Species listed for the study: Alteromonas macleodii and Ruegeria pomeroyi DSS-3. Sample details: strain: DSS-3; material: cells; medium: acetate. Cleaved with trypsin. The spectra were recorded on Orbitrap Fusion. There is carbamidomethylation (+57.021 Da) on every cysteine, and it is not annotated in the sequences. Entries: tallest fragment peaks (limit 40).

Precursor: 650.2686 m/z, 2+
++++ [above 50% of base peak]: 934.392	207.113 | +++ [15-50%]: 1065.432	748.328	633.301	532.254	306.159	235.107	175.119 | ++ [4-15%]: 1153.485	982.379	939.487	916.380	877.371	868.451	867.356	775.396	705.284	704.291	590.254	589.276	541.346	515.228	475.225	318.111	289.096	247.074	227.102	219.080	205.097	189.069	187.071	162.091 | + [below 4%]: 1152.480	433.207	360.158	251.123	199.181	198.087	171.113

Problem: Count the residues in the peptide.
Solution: Residues: 11.

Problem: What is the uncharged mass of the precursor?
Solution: 1298.523 Da, from (m/z − 1.00728) × 2.

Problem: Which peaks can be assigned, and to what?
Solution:
175.119	y1
187.071	int GE
189.069	int MG
207.113	a2
227.102	int PE
235.107	b2
306.159	y2
318.111	int MGE
515.228	y4-NH3
532.254	y4
633.301	y5
748.328	y6
877.371	y7
916.380	y8-H2O
934.392	y8
1065.432	y9

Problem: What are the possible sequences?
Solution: SFMGEDTPEMR
Certainty: 0.99
Could also be: none

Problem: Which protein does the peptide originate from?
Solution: Oxidoreductase, short chain dehydrogenase/reductase family (SPO0128, Q5LWS2, Ruegeria pomeroyi), residues 195 to 205.

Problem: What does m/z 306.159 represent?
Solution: m/z 306.159, ion y2, the last 2 residues (MR), charge 1+.

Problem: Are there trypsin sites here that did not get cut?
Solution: None were missed.

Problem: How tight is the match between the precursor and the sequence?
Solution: The expected m/z is 650.2708, making the error -3.4 ppm.